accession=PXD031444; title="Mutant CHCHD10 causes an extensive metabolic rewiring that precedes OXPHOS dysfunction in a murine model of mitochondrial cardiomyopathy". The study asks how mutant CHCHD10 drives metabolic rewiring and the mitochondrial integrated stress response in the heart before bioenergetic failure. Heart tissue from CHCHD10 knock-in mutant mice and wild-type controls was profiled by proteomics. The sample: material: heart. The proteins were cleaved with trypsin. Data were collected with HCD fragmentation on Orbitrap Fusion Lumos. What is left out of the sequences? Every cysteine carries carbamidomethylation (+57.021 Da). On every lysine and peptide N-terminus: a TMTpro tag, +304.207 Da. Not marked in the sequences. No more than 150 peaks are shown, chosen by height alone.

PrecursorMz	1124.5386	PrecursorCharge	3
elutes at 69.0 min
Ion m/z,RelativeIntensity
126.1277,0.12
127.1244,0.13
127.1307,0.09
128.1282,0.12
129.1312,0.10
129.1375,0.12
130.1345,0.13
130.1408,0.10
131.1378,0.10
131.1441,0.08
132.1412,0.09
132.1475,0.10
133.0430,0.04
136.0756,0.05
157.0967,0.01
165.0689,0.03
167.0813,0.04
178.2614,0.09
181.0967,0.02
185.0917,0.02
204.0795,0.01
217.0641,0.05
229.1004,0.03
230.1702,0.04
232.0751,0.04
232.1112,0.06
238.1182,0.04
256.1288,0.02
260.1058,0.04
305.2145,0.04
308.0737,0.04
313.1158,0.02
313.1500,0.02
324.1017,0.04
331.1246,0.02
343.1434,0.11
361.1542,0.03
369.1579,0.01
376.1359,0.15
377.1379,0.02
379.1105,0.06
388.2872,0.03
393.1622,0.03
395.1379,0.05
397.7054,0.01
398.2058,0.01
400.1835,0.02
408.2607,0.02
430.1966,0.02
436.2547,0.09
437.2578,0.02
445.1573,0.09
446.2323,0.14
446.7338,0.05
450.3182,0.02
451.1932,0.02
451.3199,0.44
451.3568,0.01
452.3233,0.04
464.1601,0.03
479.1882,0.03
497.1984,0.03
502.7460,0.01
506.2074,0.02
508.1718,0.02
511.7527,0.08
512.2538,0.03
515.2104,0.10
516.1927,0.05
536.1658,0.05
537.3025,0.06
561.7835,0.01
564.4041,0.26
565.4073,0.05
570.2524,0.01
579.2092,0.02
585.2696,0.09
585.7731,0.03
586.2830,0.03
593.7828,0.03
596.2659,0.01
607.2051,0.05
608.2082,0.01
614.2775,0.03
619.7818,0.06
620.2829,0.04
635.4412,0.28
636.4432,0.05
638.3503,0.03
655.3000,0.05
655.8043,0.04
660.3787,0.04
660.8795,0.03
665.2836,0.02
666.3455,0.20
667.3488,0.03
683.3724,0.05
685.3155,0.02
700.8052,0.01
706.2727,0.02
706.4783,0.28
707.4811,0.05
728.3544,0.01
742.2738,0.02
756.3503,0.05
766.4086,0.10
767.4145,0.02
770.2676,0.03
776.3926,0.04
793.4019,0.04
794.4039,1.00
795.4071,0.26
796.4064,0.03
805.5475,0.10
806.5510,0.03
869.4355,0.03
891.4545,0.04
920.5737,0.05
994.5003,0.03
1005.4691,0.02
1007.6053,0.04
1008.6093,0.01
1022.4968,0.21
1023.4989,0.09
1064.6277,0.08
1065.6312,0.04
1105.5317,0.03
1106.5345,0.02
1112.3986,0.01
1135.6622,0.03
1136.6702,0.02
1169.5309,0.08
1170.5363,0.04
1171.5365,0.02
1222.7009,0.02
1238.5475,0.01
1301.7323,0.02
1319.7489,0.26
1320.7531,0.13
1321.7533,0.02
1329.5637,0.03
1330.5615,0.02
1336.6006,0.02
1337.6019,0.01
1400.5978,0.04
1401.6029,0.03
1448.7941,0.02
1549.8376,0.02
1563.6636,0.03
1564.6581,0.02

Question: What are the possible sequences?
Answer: MTEQPMM[Oxidation]CAYCVTEPSAGSDVAAIK
How sure: 0.99

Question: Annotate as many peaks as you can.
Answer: 451.3199 y1, 564.4041 y2, 635.4412 y3, 706.4783 y4, 805.5475 y5, 920.5737 y6, 1007.6053 y7, 1064.6277 y8, 1135.6622 y9, 1222.7009 y10, 1319.7489 y11, 660.3787 y11(2+), 1448.7941 y12, 1549.8376 y13, 436.2547 b1, 537.3025 b2, 666.3455 b3, 794.4039 b4, 891.4545 b5, 1022.4968 b6, 1169.5309 b7, 1329.5637 b8, 1400.5978 b9, 1563.6636 b10, 1301.7323 y11-H2O, 776.3926 b4-H2O, 1005.4691 b6-NH3, 1105.5317 b7-CH4SO, 1336.6006 b9-CH4SO, 408.2607 a1, 638.3503 a3, 766.4086 a4, 994.5003 a6, 157.0967 int. PS-CO, 167.0813 int. PS-H2O, 185.0917 int. PS, 204.0795 int. CA-CO, 229.1004 int. PM, 232.0751 int. CA, 232.1112 int. CV-CO, 238.1182 int. PSA-H2O, 256.1288 int. PSA, 260.1058 int. CV, 308.0737 int. M[Oxidation]C, 313.1500 int. PSAG, 324.1017 int. YC, 331.1246 int. AGSD, 343.1434 int. CVT-H2O, 361.1542 int. CVT, 376.1359 int. PMM[Oxidation], 379.1105 int. M[Oxidation]CA, 395.1379 int. CAY, 400.1835 int. PSAGS, 515.2104 int. PSAGSD, 536.1658 int. PMM[Oxidation]C, 607.2051 int. PMM[Oxidation]CA, 770.2676 int. PMM[Oxidation]CAY, 133.0430 immonium C(cam), 136.0756 immonium Y, 305.2145 tag ion, 126.1277 tag reporter, 127.1244 tag reporter, 127.1307 tag reporter, 128.1282 tag reporter, 129.1312 tag reporter, 129.1375 tag reporter, 130.1345 tag reporter, 130.1408 tag reporter, 131.1378 tag reporter, 131.1441 tag reporter, 132.1412 tag reporter, 132.1475 tag reporter, 377.1379 int. PMM[Oxidation] M+1, 437.2578 b1 M+1, 452.3233 y1 M+1, 565.4073 y2 M+1, 608.2082 int. PMM[Oxidation]CA M+1, 636.4432 y3 M+1, 660.8795 y11(2+) M+1, 667.3488 b3 M+1, 707.4811 y4 M+1, 767.4145 a4 M+1, 795.4071 b4 M+1, 796.4064 b4 M+2, 806.5510 y5 M+1, 1008.6093 y7 M+1, 1023.4989 b6 M+1, 1065.6312 y8 M+1, 1106.5345 b7-CH4SO M+1, 1136.6702 y9 M+1, 1170.5363 b7 M+1, 1171.5365 b7 M+2, 1320.7531 y11 M+1, 1321.7533 y11 M+2, 1330.5615 b8 M+1, 1337.6019 b9-CH4SO M+1, 1401.6029 b9 M+1, 1564.6581 b10 M+1